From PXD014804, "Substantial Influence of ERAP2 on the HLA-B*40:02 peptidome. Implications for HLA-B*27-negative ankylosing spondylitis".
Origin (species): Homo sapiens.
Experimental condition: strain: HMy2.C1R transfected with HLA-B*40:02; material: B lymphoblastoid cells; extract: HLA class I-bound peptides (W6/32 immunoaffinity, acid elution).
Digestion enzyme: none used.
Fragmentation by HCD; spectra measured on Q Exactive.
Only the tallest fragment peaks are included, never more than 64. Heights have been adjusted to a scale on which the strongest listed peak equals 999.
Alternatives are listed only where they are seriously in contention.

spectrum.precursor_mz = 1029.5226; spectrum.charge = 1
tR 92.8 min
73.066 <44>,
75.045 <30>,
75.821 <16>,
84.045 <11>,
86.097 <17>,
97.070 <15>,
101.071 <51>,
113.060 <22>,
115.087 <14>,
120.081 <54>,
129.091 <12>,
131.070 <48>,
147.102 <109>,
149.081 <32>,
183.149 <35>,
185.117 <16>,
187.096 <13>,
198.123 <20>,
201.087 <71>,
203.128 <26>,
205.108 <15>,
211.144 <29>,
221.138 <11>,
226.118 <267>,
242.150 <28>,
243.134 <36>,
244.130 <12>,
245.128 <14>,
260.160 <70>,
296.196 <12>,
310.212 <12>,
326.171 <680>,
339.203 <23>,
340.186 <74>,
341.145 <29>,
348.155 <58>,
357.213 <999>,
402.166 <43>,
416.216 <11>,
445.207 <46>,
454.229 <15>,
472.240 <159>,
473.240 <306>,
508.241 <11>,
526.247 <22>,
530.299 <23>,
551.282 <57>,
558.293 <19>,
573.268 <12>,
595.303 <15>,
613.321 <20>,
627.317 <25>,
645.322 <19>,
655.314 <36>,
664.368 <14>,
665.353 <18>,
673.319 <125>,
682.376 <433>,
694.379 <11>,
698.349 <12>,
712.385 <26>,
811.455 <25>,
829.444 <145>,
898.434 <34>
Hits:
* AEFPLDPQL: firm, 99%
Modifications: none
Molecular formula: C48H72N10O15
Error: -2.5 ppm
Explained intensity: 83%
Source protein: ATP-dependent RNA helicase DHX15 (DHX15, O43143)
Position in protein: 563-571
Organism: Homo sapiens
Observed mass: 1028.515 Da
Residues the ladder does not order: A1-E2
Explained peaks: {"y3": 357.213, "int. PLD": 326.171, "y6": 682.376, "int. FPLD": 473.240, "int. PQ": 226.118, "y4": 472.240, "y7": 829.444, "b6": 673.319, "b2": 201.087, "y2": 260.160, "b3": 348.155, "int. PLDPQ": 551.282, "imm F": 120.081, "imm Q": 101.071, "b4": 445.207, "b6-H2O": 655.314, "int. PL-CO": 183.149, "b8": 898.434, "int. DPQ": 341.145, "int. PL": 211.144, "y2-H2O": 242.150, "a5": 530.299, "y3-H2O": 339.203, "int. PQ-CO": 198.123, "b5": 558.293, "a6": 645.322, "y6-NH3": 665.353, "imm L/I": 86.097, "y4-H2O": 454.229, "int. FP": 245.128, "y6-H2O": 664.368, "imm E-H2O": 84.045}